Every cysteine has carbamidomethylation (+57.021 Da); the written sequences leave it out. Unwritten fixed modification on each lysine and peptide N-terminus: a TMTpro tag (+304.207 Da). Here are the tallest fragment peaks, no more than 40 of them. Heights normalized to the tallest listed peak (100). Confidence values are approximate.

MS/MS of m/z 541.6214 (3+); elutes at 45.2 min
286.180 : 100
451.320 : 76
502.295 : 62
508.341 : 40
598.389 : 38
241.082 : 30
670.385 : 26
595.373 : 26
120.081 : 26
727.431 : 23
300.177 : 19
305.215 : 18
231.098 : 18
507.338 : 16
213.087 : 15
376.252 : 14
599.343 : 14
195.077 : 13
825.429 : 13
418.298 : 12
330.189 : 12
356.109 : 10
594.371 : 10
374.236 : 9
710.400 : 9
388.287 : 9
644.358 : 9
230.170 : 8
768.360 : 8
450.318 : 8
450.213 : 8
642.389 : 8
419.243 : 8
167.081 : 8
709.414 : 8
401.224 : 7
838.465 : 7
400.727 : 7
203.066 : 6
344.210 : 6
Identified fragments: y1 +K (451.320) | y2 +F (598.389) | y3 +E (727.431) | b1 +A (376.252) | b5 (768.360) | y3-H2O (709.414) | y3-NH3 (710.400) | y4-NH3 (838.465) | y4-H2O^2 (419.243) | b3-H3PO4 (502.295) | b4-H3PO4 (599.343) | b5-H3PO4 (670.385) | imm. F (120.081) | whole tag (305.215)
Match: AGS[Phospho]PAQEFK (99%)
Modifications: phosphorylation on S3 | Calculated mass: 1621.8362 Da | Precursor mass error: +3.8 ppm | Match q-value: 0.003 | Protein match: Protein PRRC2B (PRRC2B, Q5JSZ5) | Observed mass: 1621.842 Da | Cleavage: one end was not made by the enzyme | Order not shown by the fragments: G2-A5

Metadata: Sample species: Homo sapiens. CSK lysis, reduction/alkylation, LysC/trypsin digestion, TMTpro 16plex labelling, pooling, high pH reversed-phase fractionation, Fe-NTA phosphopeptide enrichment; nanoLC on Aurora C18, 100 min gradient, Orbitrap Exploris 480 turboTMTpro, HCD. Sample details: strain: HEC-50B; material: cells; time: 12 days culture; extract: phosphopeptides (Fe-NTA enrichment); mixed conditions: wild type and MAPK14 knockout, 2D monolayer and 3D spheroid; fraction: 3. Protease: trypsin. MS instrument: Orbitrap Exploris 480 | fragmentation: HCD.